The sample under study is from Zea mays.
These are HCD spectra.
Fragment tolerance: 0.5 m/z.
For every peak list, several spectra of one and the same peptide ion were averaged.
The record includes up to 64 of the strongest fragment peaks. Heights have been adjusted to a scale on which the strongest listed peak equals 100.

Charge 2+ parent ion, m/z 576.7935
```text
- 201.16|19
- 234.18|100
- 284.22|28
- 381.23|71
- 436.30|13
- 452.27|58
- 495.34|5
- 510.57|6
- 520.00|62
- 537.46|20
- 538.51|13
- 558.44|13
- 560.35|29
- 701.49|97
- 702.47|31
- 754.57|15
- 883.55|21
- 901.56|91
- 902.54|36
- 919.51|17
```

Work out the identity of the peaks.
234.18  y2
701.49  y6
901.56  y8
381.23  b3
520.00  y9^2+
452.27  b4
902.54  y8 isotope
702.47  y6 isotope
883.55  y8-H2O
919.51  b8
754.57  y7-H2O

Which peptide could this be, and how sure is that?
NHEAPWALSK
Confidence: almost certain

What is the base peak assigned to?
What appears at m/z 234.18 is y2, namely the last 2 residues (SK), charge 1+.